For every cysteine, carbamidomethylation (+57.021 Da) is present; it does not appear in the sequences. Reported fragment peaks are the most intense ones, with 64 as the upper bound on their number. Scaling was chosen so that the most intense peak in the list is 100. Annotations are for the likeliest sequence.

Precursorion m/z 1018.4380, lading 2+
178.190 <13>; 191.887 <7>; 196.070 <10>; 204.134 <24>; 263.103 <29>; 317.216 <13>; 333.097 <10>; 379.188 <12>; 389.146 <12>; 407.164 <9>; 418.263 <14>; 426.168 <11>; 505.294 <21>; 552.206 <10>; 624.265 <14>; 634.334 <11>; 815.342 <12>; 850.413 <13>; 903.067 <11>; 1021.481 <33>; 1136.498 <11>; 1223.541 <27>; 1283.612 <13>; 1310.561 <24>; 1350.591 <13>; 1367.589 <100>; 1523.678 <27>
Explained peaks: 204.13 is y2 +GK | 317.22 is y3 +L | 418.26 is y4 +T | 505.29 is y5 +S | 634.33 is y6 +E | 850.41 is y8 +SE | 1021.48 is y10 +GN | 1136.50 is y11 +D | 1223.54 is y12 +S | 1310.56 is y13 +S | 1367.59 is y14 +G | 1523.68 is y16 +GV | 263.10 is b2 +FD | 426.17 is b3 +Y | 1350.59 is y14-NH3 | 552.21 is b5-H2O
Proposed sequence: FDYSGVGSSDGNSEESTLGK
Match probability: 99%
Lower-ranked matches: none in contention
Precursor mass error: -2.0 ppm
Bonds covered: 14 of 19
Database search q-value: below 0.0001
Protein: Palmitoyl-protein thioesterase ABHD10, mitochondrial (ABHD10, Q9NUJ1)
Taxon: Homo sapiens
Order taken from the database: F1-D2, G5-V6, G11-N12, S13-E14, G19-K20

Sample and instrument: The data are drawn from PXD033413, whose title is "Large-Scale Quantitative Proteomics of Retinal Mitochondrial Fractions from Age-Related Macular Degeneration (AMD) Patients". The material is from Homo sapiens. Experimental condition: material: retinal pigment epithelium, organelle-enriched fraction; clinical group: no AMD (Minnesota Grading System stage 1). Proteins were proteolysed with trypsin. Mass spectrometer: Orbitrap Fusion Lumos.